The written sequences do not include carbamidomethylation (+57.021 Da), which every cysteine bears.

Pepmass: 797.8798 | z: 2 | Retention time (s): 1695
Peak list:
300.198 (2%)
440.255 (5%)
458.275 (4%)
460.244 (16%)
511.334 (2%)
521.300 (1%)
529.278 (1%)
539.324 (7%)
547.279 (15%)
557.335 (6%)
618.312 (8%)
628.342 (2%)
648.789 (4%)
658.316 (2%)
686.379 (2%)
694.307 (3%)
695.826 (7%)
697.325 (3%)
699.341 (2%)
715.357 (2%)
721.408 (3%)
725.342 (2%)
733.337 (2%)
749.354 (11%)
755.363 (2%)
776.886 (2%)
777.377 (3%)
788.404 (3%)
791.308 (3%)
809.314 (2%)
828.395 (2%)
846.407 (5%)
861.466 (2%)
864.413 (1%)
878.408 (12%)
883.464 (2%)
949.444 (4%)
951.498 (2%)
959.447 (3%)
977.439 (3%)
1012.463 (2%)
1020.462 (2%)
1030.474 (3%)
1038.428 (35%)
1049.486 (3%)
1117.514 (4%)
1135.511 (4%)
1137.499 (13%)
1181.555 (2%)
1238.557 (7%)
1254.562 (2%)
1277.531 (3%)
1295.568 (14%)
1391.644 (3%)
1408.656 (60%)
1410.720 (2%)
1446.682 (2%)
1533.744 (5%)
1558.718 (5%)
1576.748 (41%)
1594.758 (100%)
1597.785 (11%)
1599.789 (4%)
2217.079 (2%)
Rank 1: SVLGTVCEMASPESK [very strong, 99%]
PTMs: only the fixed ones
Chemical formula: C65H111N17O25S2
Theoretical neutral mass: 1593.7378 Da
Intensity explained: 71%
Neutral mass: 1593.745 Da
What each peak is:
* 300.20 = b3
* 440.26 = b5-H2O
* 460.24 = y4
* 539.32 = b6-H2O
* 547.28 = y5
* 557.34 = b6
* 618.31 = y6
* 695.83 = y13-H2O++
* 749.35 = y7
* 828.40 = b8-H2O
* 846.41 = b8
* 878.41 = y8
* 959.45 = b9-H2O
* 977.44 = b9
* 1030.47 = b10-H2O
* 1038.43 = y9
* 1117.51 = b11-H2O
* 1135.51 = b11
* 1137.50 = y10
* 1238.56 = y11
* 1295.57 = y12
* 1391.64 = y13-NH3
* 1408.66 = y13
* 1594.76 = precursor

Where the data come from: Source organism: Phytophthora nicotianae. Sample details: material: zoospore flagella membrane fraction; time: zoospore stage; medium: V8 liquid medium, then 2% water agar for 7 days, zoospores released in water; extract: membrane-enriched (Mem-PER), SDS-PAGE gel band in-gel tryptic digest. Proteins were subjected to digestion with trypsin. Spectra from timsTOF Pro.